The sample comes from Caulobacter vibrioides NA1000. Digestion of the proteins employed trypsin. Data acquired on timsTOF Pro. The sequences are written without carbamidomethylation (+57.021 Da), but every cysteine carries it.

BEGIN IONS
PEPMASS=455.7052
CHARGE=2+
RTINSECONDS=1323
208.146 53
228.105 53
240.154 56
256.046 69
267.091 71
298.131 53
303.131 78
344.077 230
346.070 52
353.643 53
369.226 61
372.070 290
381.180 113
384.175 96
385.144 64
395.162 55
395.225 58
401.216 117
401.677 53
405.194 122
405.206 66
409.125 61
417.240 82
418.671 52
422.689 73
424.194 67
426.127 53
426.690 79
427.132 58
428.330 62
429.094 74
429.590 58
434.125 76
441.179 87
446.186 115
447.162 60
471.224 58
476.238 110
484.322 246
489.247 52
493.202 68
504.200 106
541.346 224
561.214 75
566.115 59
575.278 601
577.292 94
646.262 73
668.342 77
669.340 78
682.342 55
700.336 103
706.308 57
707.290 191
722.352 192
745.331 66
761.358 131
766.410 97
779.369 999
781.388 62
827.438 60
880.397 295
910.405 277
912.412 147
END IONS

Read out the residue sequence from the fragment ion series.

The precursor ion at m/z 455.7052 carries charge 2+, so its neutral mass is 909.396 Da.

With water plus a proton (19.018) as the starting point, the y ladder from the C-terminus reads:
y? 401.216: +382.198 = a gap, not read here
y? 575.278: +174.062 = perhaps S + S
y? 722.352: +147.074 = F
y? 779.369: +57.017 = G
Remaining mass between the last y ion and MH+: 131.03 = M

These singly charged ions give only part of the sequence: MGF{174.062}{382.198}.

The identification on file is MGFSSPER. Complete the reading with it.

174.062: SS, 174.064 by calculation
382.198: PER, 382.196 by calculation
Whole peptide: calculated 909.401 Da, measured 909.396.

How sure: 98%
Peak annotations: y3 = 401.22, y5 = 575.28, y6 = 722.35, y7 = 779.37, y4-NH3 = 471.22, y7-H2O = 761.36, y7-H2O(2+) = 381.18, prec = 910.41